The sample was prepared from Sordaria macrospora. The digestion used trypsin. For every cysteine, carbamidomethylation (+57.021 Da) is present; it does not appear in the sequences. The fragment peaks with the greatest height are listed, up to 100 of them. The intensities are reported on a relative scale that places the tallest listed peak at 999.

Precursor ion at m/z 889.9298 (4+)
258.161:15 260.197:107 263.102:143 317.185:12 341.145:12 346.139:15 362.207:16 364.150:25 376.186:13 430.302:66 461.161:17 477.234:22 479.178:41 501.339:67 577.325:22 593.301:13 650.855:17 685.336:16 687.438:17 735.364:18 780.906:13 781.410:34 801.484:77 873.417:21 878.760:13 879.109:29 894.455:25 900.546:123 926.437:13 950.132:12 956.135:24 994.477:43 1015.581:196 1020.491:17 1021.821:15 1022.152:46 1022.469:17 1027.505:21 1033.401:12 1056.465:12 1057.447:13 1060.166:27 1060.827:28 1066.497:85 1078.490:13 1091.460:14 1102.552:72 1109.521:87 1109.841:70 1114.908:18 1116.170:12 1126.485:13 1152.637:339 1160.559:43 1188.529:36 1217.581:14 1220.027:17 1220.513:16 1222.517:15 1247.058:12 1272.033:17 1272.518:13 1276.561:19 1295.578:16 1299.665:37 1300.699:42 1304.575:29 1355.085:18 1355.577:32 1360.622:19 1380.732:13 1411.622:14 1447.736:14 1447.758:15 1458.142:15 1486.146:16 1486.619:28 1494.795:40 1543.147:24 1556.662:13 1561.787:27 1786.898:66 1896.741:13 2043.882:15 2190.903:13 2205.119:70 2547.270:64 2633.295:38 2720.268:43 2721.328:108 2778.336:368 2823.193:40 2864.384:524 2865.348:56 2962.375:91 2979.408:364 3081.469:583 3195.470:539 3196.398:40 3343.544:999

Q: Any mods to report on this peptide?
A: No modification to report.

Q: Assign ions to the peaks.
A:
mz,ion
260.197,y2
263.102,internal-FD
341.145,internal-NPE
346.139,internal-FDT-H2O
362.207,b3
364.150,internal-FDT
376.186,internal-LFD
430.302,y4
477.234,b4
479.178,internal-FDTD
501.339,y5
687.438,y7
780.906,y14 2+
801.484,y8
900.546,y9
1015.581,y10
1027.505,y28 3+
1102.552,y19 2+
1152.637,y11
1786.898,y16
2633.295,y23
2864.384,y26
2962.375,y27-NH3
2979.408,y27
3195.470,y29

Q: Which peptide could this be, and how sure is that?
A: TLFDTDSGSSNLDFRNPENFFHDVNSVAGLLK, probability 0.99

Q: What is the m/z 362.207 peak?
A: The signal at m/z 362.207 corresponds to b3, namely the first 3 residues (TLF), charge 1+.

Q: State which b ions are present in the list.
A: b3 and b4.

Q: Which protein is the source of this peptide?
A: RhoGAP group protein (SMACR_01245, A0A8S8ZDK2), residues 596 to 627.

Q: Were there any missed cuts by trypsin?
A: The peptide has 1, after R15.